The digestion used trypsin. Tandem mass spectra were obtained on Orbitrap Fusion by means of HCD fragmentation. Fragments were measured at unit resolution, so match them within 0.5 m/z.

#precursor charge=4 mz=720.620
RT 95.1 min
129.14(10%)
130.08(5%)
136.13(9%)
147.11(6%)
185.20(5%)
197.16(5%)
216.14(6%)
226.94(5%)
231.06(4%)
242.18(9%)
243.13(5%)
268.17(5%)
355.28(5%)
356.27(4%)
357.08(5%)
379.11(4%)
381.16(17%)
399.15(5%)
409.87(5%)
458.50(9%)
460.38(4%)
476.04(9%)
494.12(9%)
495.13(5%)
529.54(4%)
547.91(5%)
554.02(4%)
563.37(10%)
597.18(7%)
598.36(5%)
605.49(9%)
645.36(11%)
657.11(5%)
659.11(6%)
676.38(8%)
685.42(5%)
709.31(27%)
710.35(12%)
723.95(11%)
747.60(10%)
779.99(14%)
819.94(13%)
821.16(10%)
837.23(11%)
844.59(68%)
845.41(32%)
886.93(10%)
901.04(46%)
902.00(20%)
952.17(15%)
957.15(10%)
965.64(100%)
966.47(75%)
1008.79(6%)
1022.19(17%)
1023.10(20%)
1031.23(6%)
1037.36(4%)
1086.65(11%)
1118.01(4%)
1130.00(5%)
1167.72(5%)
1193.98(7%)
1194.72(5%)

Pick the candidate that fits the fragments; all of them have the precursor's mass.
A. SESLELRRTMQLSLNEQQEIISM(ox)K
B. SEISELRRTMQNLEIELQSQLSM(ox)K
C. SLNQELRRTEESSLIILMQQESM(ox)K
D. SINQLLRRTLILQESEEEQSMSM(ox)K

Choice B, SEISELRRTMQNLEIELQSQLSM(ox)K.

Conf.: secure
Annotation: 129.14 [y_1-H2O]; 147.11 [y_1]; 355.28 [y_6++]; 381.16 [y_3]; 399.15 [b_4-H2O]; 476.04 [y_8++ or y_4-H2O]; 494.12 [y_4]; 563.37 [b_14+++]; 659.11 [b_6]; 709.31 [y_6]; 710.35 [y_6 isotope]; 779.99 [b_13++]; 837.23 [y_7]; 844.59 [b_14++]; 901.04 [b_15++]; 965.64 [b_16++]; 1022.19 [b_17++]; 1167.72 [y_19++]